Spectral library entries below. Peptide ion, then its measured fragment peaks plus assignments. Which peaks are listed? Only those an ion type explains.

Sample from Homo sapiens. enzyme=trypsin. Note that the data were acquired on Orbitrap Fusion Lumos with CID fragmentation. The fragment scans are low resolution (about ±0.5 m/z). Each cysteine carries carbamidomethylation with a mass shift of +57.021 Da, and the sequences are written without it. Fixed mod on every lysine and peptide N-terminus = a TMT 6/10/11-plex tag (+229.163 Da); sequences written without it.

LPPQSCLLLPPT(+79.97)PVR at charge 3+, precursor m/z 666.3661
343.27 10 b_1
373.86 11 y_6++
430.38 4 y_7++
513.49 35 b_7++
569.71 100 b_8++
617.51 8 b_9-H2O++
626.42 7 b_9++
648.40 11 y_6-H3PO4 or b_4-NH3
746.28 92 y_6
747.39 31 y_6 M+1
859.28 9 y_7
860.33 6 y_7 M+1
912.38 2 b_6
972.38 4 y_8
1025.41 3 b_7
1138.57 4 b_8
1251.63 4 b_9
1252.53 2 b_9 M+1
ID confidence: 0.99